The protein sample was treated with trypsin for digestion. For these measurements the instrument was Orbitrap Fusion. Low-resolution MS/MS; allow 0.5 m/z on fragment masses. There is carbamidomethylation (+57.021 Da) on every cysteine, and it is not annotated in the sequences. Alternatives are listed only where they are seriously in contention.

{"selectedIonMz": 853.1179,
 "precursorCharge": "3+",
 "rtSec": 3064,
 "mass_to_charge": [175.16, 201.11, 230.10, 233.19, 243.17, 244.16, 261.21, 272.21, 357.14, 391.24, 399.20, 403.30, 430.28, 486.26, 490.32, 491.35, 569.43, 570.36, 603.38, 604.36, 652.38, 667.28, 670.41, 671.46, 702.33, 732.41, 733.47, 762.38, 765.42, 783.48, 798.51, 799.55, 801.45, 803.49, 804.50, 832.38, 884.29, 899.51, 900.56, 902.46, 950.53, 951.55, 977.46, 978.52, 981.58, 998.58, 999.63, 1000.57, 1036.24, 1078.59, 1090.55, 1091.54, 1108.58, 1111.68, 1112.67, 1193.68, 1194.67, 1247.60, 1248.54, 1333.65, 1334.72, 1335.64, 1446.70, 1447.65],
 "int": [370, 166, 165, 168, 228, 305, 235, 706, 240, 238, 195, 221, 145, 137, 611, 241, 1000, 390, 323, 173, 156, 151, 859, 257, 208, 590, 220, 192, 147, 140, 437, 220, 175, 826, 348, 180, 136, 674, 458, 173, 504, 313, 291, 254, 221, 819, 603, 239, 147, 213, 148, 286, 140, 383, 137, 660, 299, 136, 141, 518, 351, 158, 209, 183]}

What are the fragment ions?
  175.16 y1 +R
  272.21 y2 +P
  569.43 y5 +PTV
  670.41 y6 +T
  798.51 y7 +Q
  899.51 y8 +T
  998.58 y9 +V
  1111.68 y10 +I
  391.24 b3 +FWG
  762.38 b6 +LEE
  977.46 b8 +SQ
  1090.55 b9 +I
  1333.65 b11 +QD
  667.28 b11(2+)
  1446.70 b12 +L
  652.38 y6-H2O
  981.58 y9-NH3
  486.26 b4-H2O
  570.36 y5 isotope
  671.46 y6 isotope
  799.55 y7 isotope
  900.56 y8 isotope
  999.63 y9 isotope
  1334.72 b11 isotope
  1447.65 b12 isotope

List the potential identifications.
FWGLEESQIQDLIVTQTPTVPR, probability 0.99